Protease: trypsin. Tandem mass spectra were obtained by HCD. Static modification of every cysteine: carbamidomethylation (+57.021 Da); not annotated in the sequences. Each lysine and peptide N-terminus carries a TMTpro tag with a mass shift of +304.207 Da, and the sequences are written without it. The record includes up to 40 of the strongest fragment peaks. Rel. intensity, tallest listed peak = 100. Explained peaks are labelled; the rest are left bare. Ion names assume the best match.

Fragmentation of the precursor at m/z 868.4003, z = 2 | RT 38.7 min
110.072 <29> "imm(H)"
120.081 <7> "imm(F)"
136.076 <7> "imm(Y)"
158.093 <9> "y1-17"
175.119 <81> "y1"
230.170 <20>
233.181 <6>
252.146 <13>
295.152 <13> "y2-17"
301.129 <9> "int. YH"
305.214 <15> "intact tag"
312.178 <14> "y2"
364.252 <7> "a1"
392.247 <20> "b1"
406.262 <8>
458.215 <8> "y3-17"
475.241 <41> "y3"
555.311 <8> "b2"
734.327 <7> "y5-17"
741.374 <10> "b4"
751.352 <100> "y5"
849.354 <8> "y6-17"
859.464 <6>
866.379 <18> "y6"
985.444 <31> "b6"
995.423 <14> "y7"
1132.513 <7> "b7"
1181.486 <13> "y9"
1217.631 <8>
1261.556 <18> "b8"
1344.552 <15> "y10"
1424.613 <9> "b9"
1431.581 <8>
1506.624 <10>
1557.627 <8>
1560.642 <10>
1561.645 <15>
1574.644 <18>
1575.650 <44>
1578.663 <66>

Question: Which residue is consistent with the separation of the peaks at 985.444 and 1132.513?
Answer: gap=147.069; residue=phenylalanine (F); residue mass=147.068

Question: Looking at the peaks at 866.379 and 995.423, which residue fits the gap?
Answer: A residue mass of 129.043, that of glutamate (E), matches the observed gap of 129.044.

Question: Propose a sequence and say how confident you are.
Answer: SYGEEDFEYHR (99%)

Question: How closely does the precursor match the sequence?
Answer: +2.9 ppm, based on a calculated m/z of 868.3978.

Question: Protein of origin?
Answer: Anion exchange protein 2 (SLC4A2, P04920, Homo sapiens), residues 65 to 75.

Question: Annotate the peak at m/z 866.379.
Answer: Identity of m/z 866.379: y6 - the last 6 residues (DFEYHR), charge 1+.

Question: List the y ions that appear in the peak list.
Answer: y1, y2, y3, y5, y6, y7, y9 and y10.